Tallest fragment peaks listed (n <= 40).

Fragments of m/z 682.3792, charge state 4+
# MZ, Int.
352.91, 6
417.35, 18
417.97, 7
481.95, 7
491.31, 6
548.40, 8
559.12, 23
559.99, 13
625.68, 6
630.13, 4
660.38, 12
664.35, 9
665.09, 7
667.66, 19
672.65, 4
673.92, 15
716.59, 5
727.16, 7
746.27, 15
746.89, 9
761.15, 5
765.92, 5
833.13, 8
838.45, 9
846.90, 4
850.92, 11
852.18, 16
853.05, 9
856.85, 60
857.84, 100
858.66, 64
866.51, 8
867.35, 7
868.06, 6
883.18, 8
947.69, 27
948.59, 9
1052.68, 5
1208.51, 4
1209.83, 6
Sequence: [TMTpro]-ADK[TMTpro]ESRPENEEERPK[TMTpro] (99%)
PTMs: a TMTpro tag on the N-terminus, a TMTpro tag on K3 and a TMTpro tag on K15
Elemental formula: C97[13C]21H195N27[15N]6O39
Monoisotopic mass: 2725.4817 Da
Precursor mass error: +2.2 ppm
Share of listed intensity explained: 26%
From protein: Protein XRP2 (RP2, O75695)
Location: 11-25
Species: Homo sapiens
Residues whose order the peaks leave open: A1-D2, K3-E4, S5-R6, E8-E10, P14-K15
Peak labels: 352.91 = y3^2, 417.35 = y4^2, 481.95 = y5^2, 491.31 = b2, 548.40 = y2, 559.12 = y11^3, 667.66 = y8^2, 716.59 = y9^2, 746.27 = y13^3, 883.18 = b10^2, 947.69 = b11^2, 1052.68 = b4

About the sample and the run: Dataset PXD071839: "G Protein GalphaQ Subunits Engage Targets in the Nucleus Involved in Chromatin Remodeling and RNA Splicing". Species sampled: Homo sapiens. Recorded for this sample: strain: HEK293A; material: cells; extract: streptavidin pulldown of biotinylated proteins; multiplexed conditions: Galphaq(Q209L)-TurboID, Galphaq(wild type)-TurboID, TurboID-CaaX control. Digestion protease: trypsin. Instrument: Orbitrap Fusion; fragmentation: CID. MS2 resolution: low (0.5 m/z tolerance).